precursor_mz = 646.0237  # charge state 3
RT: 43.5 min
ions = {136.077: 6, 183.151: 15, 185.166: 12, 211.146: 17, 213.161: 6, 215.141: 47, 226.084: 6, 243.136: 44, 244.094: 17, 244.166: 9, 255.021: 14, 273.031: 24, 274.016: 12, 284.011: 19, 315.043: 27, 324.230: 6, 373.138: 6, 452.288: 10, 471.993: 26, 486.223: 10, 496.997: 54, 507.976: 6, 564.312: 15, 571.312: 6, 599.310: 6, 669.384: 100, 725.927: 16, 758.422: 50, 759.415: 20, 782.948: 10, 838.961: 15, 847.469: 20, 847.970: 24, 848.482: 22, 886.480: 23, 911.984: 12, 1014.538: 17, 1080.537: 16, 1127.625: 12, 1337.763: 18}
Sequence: LEENLPILQQ[Deamidated]PTEKVLA
Certainty: leaning
Other possibilities: LEENLPILQ[Deamidated]QPTEKVLA, doubtful
The site of the modification is ambiguous.
Measured neutral mass: 1935.049 Da
Marked peaks (top candidate): 213.161 VL internal, 215.141 a2, 243.136 b2, 244.094 EN internal, 452.288 PILQ internal, 486.223 b4, 564.312 y10^2, 599.310 b5, 669.384 y12^2, 725.927 y13^2, 782.948 y14^2, 838.961 y15-17^2, 847.469 y15^2, 847.970 y15^2 13C, 886.480 y8, 911.984 y16^2, 1014.538 y9, 1127.625 y10, 1337.763 y12

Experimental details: The analysed material came from Homo sapiens. Fragmentation = HCD.